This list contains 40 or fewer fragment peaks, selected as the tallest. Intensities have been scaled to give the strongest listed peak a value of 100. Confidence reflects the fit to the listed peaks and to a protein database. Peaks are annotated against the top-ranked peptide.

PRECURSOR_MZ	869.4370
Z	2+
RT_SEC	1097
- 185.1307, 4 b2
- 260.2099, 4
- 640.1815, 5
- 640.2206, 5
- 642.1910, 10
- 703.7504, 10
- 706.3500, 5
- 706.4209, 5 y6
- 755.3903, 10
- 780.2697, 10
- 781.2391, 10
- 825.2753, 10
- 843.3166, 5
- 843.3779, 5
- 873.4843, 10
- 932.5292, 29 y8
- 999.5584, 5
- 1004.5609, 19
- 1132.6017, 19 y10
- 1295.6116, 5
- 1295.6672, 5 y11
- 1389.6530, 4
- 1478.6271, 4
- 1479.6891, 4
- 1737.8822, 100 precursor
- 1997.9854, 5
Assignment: AIEEYEAPEGKFNLK - very likely, 90%
Mods: none | Chemical formula: C79H120N18O26 | Theoretical neutral mass: 1736.8621 Da | Mass error: -1.5 ppm | Intensity explained: 54% | Bond coverage: 5 of 14 | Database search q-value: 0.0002 | Measured neutral mass: 1736.859 Da

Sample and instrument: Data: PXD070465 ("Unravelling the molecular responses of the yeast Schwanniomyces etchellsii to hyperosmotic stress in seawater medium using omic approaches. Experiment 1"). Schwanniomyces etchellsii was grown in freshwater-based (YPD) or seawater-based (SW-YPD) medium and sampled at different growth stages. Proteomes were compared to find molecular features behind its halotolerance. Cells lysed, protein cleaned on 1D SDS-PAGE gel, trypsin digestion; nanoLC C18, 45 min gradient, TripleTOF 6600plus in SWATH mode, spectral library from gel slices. Recorded for this sample: organism: Schwanniomyces etchellsii; strain: CECT 11406; material: yeast cells. The digesting enzyme was trypsin. Run on TripleTOF 6600+.